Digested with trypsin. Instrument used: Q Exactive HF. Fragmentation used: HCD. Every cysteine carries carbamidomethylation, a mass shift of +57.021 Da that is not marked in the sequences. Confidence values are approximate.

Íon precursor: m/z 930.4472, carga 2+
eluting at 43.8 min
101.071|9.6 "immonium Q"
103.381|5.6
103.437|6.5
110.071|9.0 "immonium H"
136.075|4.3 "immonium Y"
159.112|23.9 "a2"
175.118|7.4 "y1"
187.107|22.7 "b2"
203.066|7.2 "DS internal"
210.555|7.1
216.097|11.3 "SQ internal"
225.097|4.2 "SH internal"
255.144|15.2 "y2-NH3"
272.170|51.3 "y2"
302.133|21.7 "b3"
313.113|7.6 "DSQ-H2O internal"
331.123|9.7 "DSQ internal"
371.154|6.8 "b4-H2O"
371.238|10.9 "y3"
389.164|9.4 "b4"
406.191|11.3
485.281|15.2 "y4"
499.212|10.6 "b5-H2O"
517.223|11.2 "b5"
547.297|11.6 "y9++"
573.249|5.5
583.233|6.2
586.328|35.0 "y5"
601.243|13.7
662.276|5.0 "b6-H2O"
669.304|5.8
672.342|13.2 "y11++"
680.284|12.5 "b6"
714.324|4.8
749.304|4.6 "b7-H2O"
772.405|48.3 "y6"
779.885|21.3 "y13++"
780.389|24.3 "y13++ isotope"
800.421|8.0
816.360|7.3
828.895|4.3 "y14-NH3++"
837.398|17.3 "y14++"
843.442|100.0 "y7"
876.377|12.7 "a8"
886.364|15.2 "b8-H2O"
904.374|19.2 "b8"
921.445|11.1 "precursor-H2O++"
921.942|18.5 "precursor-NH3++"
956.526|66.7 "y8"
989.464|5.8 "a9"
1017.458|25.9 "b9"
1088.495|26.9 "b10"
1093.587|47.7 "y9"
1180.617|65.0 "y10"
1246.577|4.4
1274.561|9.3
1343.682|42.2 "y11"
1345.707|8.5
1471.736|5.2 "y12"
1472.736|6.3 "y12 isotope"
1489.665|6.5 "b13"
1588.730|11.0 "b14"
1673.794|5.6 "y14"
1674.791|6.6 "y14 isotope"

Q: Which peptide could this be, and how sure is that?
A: SVDSQYSHLAWTNVPR
Estimated confidence: 99%